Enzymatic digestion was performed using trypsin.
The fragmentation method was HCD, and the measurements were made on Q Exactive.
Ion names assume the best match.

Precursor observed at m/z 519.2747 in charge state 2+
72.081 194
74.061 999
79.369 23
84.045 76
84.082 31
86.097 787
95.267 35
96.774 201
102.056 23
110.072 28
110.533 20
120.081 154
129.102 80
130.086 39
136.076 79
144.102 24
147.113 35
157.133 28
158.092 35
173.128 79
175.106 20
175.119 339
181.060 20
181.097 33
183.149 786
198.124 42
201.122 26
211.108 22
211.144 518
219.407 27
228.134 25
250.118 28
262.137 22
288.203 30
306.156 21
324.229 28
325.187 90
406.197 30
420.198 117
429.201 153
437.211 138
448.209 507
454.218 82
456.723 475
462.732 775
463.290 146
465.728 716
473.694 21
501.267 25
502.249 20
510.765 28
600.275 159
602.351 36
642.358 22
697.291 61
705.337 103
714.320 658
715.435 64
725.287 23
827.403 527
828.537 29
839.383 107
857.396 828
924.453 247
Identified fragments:
immonium L/I 86.097
immonium F 120.081
immonium Y 136.076
y1-NH3 158.092
y1 175.119
a2 183.149
b2 211.144
internal-LN 228.134
b3 324.229
internal-PLN 325.187
y3 437.211
y7-NH3++ 454.218
y7++ 462.732
precursor-NH3++ 510.765
y4 600.275
y5-NH3 697.291
y5 714.320
y6 827.403
y7 924.453
ID: LPLNYFDR
Assignment confidence: 99%
Modifications: none
Monoisotopic mass: 1036.5342 Da
Mass error: +0.6 ppm
Intensity explained: 49%
Cleavages seen: 6 of 7
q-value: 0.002
Precursor neutral mass: 1036.535 Da
Residues whose order the peaks leave open: F6-D7